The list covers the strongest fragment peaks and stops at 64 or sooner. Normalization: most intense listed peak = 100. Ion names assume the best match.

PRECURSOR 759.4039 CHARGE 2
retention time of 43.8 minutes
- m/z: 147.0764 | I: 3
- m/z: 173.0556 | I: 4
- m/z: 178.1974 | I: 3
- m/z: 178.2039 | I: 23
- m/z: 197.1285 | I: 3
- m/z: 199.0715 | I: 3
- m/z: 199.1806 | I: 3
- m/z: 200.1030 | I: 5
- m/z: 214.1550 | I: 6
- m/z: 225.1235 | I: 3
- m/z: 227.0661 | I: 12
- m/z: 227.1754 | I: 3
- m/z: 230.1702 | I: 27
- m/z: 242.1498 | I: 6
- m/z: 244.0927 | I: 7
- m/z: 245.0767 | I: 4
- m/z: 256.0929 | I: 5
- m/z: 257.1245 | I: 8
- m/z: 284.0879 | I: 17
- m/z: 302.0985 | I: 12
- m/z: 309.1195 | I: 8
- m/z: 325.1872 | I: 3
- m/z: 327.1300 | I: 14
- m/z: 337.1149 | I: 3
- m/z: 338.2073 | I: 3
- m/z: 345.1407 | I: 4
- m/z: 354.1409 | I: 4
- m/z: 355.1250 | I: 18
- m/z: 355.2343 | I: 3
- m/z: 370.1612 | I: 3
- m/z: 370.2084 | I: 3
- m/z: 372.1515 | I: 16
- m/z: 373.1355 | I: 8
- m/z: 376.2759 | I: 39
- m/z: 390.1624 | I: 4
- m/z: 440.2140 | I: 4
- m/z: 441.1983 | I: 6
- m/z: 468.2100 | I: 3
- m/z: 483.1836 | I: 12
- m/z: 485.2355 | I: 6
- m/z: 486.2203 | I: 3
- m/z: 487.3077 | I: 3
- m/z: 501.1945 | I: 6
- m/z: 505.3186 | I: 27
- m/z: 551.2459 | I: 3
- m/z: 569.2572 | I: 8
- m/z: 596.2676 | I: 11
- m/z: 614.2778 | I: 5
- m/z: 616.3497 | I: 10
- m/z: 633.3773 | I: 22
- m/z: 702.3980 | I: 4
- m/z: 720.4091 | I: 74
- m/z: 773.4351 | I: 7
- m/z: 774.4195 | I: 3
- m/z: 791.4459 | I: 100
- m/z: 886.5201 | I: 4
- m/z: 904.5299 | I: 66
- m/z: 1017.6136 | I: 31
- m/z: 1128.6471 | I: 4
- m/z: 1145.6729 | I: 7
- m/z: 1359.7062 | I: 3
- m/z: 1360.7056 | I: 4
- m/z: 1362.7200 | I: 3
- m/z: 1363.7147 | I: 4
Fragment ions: 376.2759: y1 +K(tmt); 505.3186: y2 +E; 633.3773: y3 +Q; 720.4091: y4 +S; 791.4459: y5 +A; 904.5299: y6 +L; 1017.6136: y7 +L; 1145.6729: y8 +Q; 245.0767: b2 +ED; 302.0985: b3 +G; 373.1355: b4 +A; 501.1945: b5 +Q; 614.2778: b6 +L; 487.3077: y2-H2O; 616.3497: y3-NH3; 702.3980: y4-H2O; 773.4351: y5-H2O; 774.4195: y5-NH3; 886.5201: y6-H2O; 1128.6471: y8-NH3; 227.0661: b2-H2O; 284.0879: b3-H2O; 355.1250: b4-H2O; 483.1836: b5-H2O; 596.2676: b6-H2O; 345.1407: a4; 173.0556: int. DG; 199.1806: int. LL-CO; 200.1030: int. AQ; 214.1550: int. QL-CO; 227.1754: int. LL; 242.1498: int. QL; 244.0927: int. DGA; 257.1245: int. GAQ; 355.2343: int. QLL; 370.2084: int. GAQL; 372.1515: int. DGAQ; 230.1702: cleaved tag
Proposed sequence: EDGAQLLASQEK(tmt) (0.99)
PTMs: a TMT 6/10/11-plex tag on K12
Theoretical neutral mass: 1516.7936 Da
Precursor mass error: -0.2 ppm
Share of listed intensity explained: 82%
Protein match: Large ribosomal subunit protein mL65 (Mrps30, Q9D0G0)
Location: 425-436
Organism: Mus musculus
Precursor neutral mass: 1516.793 Da
Order not fixed by the main ion series: E1-D2

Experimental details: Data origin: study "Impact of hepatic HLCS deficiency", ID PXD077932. This one is from Mus musculus. The sample: run type: fraction series; material: liver; genotype: Hlcs floxed; time: 24 h fasted; tmt mix: eGFP-injected control and iCre-injected Hlcs liver knockout; fraction: 5. Digested with trypsin. Tandem mass spectra were obtained on Orbitrap Fusion Lumos by means of HCD fragmentation.